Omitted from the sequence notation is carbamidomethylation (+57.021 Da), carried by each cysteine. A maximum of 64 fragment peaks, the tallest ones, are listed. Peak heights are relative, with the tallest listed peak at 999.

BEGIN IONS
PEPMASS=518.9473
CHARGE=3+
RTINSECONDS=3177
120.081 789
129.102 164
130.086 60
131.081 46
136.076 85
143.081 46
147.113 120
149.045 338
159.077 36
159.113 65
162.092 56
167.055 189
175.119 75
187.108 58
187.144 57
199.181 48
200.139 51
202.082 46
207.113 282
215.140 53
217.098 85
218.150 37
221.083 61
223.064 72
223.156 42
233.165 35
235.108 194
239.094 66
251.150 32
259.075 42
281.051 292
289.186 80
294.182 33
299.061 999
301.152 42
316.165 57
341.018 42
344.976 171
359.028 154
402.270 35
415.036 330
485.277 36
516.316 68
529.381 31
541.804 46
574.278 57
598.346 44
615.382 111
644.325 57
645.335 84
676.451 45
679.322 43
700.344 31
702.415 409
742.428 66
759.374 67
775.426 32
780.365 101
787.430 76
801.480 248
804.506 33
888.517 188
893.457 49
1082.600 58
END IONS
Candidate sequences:
* ASSNIDYQFIIKR (99%)
Modifications: none; Formula: C70H111N19O21; Calculated monoisotopic mass: 1553.8202 Da; Cleavages seen: 7 of 12; Measured neutral mass: 1553.820 Da; Stretches of unproven order: A1-S2, S3-N4, D6-Y7, I10-K12
Matched peaks: 175.12 (y1), 529.38 (y4), 676.45 (y5), 804.51 (y6), 1082.60 (y8), 541.80 (y8++), 598.35 (y9++), 159.08 (b2), 200.14 (y3-NH3++), 131.08 (a2), 120.08 (Imm-F), 136.08 (Imm-Y)
Likely interfering peptide: FSVSVNIAAK, charge 2, m/z 518.29; its peaks: 147.11 (y1), 218.15 (y2), 235.11 (b2), 289.19 (y3), 402.27 (y4), 516.32 (y5), 615.38 (y6), 702.42 (y7), 801.48 (y8), 888.52 (y9)

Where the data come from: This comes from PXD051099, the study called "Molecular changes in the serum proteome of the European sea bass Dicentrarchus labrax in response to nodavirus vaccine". The sample derives from Dicentrarchus labrax. Experimental condition: material: blood serum. The digest was prepared with trypsin. Spectra from Orbitrap Exploris 480.